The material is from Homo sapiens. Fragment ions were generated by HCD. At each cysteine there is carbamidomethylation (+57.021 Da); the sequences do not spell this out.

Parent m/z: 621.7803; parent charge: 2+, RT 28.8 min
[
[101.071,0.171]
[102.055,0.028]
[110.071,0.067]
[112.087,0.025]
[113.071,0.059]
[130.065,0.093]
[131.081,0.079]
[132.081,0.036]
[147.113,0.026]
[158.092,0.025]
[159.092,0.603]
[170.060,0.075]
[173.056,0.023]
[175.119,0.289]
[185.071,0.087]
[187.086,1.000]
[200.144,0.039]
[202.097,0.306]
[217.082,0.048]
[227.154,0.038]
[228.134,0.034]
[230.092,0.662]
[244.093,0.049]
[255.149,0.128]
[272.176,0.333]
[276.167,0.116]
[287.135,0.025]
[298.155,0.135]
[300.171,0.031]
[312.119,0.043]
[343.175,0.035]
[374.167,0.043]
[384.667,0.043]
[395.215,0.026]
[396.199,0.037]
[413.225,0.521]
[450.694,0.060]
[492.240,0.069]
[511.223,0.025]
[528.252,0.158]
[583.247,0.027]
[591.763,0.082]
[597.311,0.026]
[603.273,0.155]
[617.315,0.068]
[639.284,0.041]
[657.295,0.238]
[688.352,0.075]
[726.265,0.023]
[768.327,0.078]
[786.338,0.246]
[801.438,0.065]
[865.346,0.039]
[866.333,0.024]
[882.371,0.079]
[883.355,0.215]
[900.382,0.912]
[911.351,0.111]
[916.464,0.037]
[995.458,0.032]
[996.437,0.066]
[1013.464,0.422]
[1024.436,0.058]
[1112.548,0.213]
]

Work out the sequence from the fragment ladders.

The precursor at m/z 621.7803 with charge 2+ has a neutral mass of 1241.546 Da.

The y series is read from the C-terminus and starts from water plus a proton (19.018):
y1 175.119: +156.101 = R
y2 276.167: +101.048 = T
y3 413.225: +137.058 = H
y4 528.252: +115.027 = D
y5 657.295: +129.043 = E
y6 786.338: +129.043 = E
y7 900.382: +114.044 = N
y8 1013.464: +113.082 = L/I
Whole peptide (MH+) minus the last y ion: 229.09 = tentatively D + N, or Q + T, order unknown

b series, reading in from the N-terminus, initial value a proton (1.007):
b ion 230.092: +229.085 = tentatively D + N, order unknown
b ion 343.175: +113.083 = L/I

What the steps support is [gap 229.085]LNEEDHTR; they leave the rest open. Any L could be I.

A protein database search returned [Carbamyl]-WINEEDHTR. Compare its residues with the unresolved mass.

[Carbamyl]-W accounts for the 229.085 gap (calc. 229.085).
Total: 1241.543 Da calculated, 1241.546 Da from the precursor.

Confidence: very strong
Marked peaks: 102.055 imm. E, 110.071 imm. H, 112.087 imm. R-NH3, 158.092 y1-NH3, 159.092 imm. W, 175.119 y1, 202.097 a1, 228.134 internal IN, 230.092 b1, 244.093 internal NE, 276.167 y2, 343.175 b2, 384.667 y6-H2O++, 395.215 y3-H2O, 396.199 y3-NH3, 413.225 y3, 450.694 y7++, 511.223 y4-NH3, 528.252 y4, 639.284 y5-H2O, 657.295 y5, 768.327 y6-H2O, 786.338 y6, 882.371 y7-H2O, 883.355 y7-NH3, 900.382 y7, 995.458 y8-H2O, 996.437 y8-NH3, 1013.464 y8